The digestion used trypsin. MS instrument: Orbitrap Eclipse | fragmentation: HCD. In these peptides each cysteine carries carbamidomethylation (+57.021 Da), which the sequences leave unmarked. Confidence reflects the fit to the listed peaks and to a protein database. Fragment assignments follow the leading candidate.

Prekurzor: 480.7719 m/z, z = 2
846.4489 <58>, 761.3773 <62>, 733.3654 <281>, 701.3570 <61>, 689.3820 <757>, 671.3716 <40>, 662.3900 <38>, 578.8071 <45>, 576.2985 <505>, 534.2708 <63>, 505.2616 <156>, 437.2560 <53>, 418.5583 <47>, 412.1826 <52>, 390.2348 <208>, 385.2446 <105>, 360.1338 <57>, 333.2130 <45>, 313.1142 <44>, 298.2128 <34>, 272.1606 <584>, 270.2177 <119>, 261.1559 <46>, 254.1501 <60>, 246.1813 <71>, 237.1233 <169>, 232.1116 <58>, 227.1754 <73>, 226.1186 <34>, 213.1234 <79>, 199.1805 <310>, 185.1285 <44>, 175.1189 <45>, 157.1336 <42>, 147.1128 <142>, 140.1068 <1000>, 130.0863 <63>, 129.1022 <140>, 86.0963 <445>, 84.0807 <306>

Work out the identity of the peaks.
84.0807 = immonium K-NH3, 86.0963 = immonium L/I, 129.1022 = y1-H2O, 130.0863 = y1-NH3, 147.1128 = y1, 157.1336 = internal IA-CO, 185.1285 = internal IA, 246.1813 = y2, 254.1501 = b2-H2O, 270.2177 = internal K(prop)I-CO, 272.1606 = b2, 298.2128 = internal K(prop)I, 333.2130 = y3, 385.2446 = b3, 390.2348 = y4, 437.2560 = y8(2+), 505.2616 = y5, 576.2985 = y6, 671.3716 = y7-H2O, 689.3820 = y7

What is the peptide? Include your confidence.
SK(prop)IADGSVK
Match confidence: 90%
Alternative assignments: n/a

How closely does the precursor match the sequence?
m/z calculated: 480.7717. Resulting error: +0.5 ppm.